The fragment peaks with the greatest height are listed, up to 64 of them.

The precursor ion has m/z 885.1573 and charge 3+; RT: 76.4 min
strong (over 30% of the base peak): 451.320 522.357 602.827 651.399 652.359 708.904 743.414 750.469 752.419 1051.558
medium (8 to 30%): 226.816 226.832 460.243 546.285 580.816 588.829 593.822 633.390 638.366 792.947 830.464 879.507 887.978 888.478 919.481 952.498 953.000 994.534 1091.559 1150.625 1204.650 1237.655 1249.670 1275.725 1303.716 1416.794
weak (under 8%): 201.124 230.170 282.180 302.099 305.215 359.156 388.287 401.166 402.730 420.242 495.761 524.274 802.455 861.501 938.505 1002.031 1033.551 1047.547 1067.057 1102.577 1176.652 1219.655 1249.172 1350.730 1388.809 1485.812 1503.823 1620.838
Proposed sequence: [+304.2071]-DRVEDATLVLSVGDEVEAK[+304.2071] - very strong
Modifications: a TMTpro tag on the N-terminus and a TMTpro tag on K19
Elemental formula: C102[13C]14H195N25[15N]4O40
Calculated monoisotopic mass: 2652.4467 Da
Precursor error: +1.3 ppm
Precursor neutral mass: 2652.450 Da
Order taken from the database: R2-E4
Fragment assignments: 201.124 is int LS | 302.099 is int GDE | 305.215 is whole tag | 359.156 is int SVGD | 401.166 is int VGDE | 402.730 is b4++ | 420.242 is b1 | 451.320 is y1 | 460.243 is b5++ | 495.761 is b6++ | 522.357 is y2 | 546.285 is b7++ | 593.822 is b8-H2O++ | 602.827 is b8++ | 633.390 is y3-H2O | 651.399 is y3 | 652.359 is b9++ | 708.904 is b10++ | 743.414 is b11-H2O++ | 750.469 is y4 | 752.419 is b11++ | 792.947 is b12-H2O++ | 830.464 is b13++ | 861.501 is y5-H2O | 879.507 is y5 | 887.978 is b14++ | 888.478 is b14++ isotope | 919.481 is b5 | 952.498 is b15++ | 953.000 is b15++ isotope | 994.534 is y6 | 1002.031 is b16++ | 1033.551 is y7-H2O | 1051.558 is y7 | 1091.559 is b7 | 1150.625 is y8 | 1176.652 is a8 | 1204.650 is b8 | 1219.655 is y9-H2O | 1237.655 is y9 | 1275.725 is a9 | 1303.716 is b9 | 1350.730 is y10 | 1388.809 is a10 | 1416.794 is b10 | 1485.812 is b11-H2O | 1503.823 is b11

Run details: Peptides were generated by digestion with trypsin. Acquired on Orbitrap Fusion Lumos.